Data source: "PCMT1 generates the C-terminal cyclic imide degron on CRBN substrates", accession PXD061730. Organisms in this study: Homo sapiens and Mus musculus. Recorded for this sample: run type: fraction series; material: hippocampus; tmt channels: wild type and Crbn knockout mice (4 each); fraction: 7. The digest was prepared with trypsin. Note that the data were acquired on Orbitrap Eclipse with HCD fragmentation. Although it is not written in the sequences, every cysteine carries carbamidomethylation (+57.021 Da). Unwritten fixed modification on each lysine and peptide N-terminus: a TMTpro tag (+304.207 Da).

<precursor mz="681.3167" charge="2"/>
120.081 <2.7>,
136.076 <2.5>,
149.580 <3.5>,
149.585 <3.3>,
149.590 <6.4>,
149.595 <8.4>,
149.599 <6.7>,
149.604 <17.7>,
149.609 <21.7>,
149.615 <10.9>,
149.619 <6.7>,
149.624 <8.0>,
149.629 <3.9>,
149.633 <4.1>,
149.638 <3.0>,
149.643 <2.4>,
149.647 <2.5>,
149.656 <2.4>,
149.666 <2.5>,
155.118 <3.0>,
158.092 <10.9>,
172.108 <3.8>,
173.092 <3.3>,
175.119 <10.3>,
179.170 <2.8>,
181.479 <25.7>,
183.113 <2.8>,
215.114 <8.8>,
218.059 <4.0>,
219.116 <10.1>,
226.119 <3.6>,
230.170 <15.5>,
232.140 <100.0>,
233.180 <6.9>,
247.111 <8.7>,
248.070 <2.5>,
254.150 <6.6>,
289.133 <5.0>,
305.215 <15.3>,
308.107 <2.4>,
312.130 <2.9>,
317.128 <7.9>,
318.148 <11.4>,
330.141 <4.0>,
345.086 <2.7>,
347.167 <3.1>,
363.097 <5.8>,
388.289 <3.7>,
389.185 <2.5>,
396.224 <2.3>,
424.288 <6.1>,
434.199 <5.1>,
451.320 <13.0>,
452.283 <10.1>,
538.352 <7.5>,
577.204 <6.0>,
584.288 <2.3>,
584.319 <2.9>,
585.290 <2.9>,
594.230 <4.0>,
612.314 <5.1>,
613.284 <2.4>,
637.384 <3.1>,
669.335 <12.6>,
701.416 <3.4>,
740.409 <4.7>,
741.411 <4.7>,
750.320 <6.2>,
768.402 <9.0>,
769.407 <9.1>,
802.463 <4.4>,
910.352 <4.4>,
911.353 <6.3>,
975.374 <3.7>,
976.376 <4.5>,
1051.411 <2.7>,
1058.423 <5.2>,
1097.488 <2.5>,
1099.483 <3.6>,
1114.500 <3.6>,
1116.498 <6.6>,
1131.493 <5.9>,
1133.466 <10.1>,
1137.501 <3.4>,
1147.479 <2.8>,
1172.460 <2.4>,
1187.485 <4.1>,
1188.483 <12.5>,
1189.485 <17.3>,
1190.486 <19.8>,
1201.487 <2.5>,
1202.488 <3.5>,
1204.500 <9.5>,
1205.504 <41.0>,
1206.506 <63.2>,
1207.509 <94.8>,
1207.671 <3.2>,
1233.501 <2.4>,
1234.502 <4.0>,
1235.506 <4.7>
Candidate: FCGVCSDGR
Assignment confidence: 0.99
Intensity explained: 28%
Bonds covered: 8 of 8
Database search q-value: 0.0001
Annotation: y2 = 232.14; tag ion = 305.22; b3 = 669.34; y1-NH3 = 158.09; y1 = 175.12; b1 = 452.28; b4 = 768.40; y2-NH3 = 215.11; int. CGV = 317.13; y7 = 750.32; a1 = 424.29; y5-NH3 = 577.20; int. CSD = 363.10; b2 = 612.31; y4 = 434.20; a4 = 740.41; y8 = 910.35; y3-NH3 = 330.14; y5 = 594.23; y3 = 347.17; a2 = 584.32; int. CSD-H2O = 345.09; imm. F = 120.08